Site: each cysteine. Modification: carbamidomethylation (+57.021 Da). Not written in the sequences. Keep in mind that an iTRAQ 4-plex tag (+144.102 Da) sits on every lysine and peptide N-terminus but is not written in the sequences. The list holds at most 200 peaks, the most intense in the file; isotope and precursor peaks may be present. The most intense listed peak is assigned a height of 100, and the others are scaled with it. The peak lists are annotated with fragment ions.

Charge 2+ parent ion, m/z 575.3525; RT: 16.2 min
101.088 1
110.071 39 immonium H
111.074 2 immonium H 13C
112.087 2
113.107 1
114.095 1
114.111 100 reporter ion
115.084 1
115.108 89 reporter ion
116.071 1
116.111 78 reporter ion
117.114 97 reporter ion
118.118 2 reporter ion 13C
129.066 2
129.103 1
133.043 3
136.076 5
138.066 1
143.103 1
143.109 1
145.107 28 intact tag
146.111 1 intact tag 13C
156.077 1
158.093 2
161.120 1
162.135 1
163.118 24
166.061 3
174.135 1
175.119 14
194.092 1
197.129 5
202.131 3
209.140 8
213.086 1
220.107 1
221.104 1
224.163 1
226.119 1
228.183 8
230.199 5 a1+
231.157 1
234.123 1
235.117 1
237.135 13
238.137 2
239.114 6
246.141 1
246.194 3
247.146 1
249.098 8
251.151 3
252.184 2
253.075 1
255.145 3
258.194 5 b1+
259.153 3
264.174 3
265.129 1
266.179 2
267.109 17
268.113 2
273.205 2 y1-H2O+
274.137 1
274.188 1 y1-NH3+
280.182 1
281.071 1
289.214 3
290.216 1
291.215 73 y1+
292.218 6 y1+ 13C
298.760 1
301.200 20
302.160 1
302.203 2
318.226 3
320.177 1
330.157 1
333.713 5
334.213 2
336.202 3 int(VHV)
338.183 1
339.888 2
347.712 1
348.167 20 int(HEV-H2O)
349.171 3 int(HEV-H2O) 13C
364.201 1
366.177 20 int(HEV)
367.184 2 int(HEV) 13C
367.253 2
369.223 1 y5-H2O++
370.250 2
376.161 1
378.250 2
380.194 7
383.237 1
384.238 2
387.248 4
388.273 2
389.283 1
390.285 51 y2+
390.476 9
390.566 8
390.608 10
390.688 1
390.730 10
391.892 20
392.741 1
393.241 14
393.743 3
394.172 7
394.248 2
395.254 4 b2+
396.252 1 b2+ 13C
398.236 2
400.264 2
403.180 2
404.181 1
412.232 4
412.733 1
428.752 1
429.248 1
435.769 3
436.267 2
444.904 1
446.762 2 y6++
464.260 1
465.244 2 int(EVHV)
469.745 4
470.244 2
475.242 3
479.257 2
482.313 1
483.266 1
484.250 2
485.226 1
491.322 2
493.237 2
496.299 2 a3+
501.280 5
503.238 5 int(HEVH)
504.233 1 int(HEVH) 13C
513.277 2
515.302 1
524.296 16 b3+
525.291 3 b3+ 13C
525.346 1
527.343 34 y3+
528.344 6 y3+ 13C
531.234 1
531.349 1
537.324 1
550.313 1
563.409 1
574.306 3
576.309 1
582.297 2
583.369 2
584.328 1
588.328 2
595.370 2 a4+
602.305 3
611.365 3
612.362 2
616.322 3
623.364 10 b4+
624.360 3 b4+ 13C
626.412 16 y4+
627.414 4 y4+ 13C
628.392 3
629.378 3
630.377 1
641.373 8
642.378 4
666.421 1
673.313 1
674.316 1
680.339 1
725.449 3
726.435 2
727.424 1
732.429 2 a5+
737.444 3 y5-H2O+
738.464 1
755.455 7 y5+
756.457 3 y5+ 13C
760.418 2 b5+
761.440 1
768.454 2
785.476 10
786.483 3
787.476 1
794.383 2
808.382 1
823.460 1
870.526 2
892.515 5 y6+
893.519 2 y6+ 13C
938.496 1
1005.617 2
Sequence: IHEVHVK
ID confidence: confident
Theoretical neutral mass: 1148.6910 Da
Intensity explained: 62%
Protein: FAD-dependent oxidoreductase domain-containing protein 1 (FOXRED1, Q96CU9)
Protein positions: 266-272
Species: Homo sapiens
Residues whose order the peaks leave open: none

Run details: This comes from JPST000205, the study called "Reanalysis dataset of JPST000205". Sample organism: Homo sapiens. Sample conditions: strain: HCT116; material: cells; health: colorectal cancer; itraq mix: metastatic clone (116, 117) vs non-metastatic parent clone (114, 115). Digest: trypsin. Tandem mass spectra were obtained on LTQ Orbitrap Velos.